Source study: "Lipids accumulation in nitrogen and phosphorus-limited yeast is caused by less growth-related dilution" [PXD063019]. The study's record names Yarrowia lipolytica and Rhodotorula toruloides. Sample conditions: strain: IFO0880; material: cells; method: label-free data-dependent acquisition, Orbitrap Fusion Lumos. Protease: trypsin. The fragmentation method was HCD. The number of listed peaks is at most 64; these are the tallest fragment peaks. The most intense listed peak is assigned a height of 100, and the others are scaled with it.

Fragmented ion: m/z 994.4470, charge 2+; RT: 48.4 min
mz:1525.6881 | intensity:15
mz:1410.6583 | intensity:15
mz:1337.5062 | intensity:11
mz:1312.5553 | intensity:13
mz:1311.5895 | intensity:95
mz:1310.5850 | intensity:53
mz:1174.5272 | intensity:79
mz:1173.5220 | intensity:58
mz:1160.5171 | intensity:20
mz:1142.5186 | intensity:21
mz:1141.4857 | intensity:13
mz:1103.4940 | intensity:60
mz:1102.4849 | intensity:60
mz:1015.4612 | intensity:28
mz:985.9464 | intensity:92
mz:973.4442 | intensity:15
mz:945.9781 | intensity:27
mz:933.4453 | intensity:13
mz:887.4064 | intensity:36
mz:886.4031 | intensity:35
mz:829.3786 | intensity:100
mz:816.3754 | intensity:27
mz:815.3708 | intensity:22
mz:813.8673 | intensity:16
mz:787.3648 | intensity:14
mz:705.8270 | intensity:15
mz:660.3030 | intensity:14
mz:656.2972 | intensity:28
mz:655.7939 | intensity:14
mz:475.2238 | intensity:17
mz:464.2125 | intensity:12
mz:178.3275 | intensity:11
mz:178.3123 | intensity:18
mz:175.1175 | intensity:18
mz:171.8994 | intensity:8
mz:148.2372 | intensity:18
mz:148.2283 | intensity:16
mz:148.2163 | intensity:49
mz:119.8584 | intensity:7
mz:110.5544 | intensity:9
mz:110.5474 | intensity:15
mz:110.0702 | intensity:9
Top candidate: GGTFTDVHASWPQENGER (fairly high)
Modified residues: none
Molecular formula: C85H122N26O30
Monoisotopic mass: 1986.8820 Da
Order not fixed by the main ion series: G1-T5, D6-V7, P12-E14, N15-E17
Peak identities: 110.0702 [immonium H], 175.1175 [y1], 464.2125 [b5], 475.2238 [y4], 655.7939 [y11(2+)], 660.3030 [b7-H2O], 815.3708 [b8], 829.3786 [y7], 886.4031 [b9], 887.4064 [b9 13C], 973.4442 [b10], 985.9464 [precursor-NH3(2+)], 1015.4612 [y8], 1102.4849 [y9], 1103.4940 [y9 13C], 1141.4857 [b11-H2O], 1173.5220 [y10], 1174.5272 [y10 13C], 1310.5850 [y11]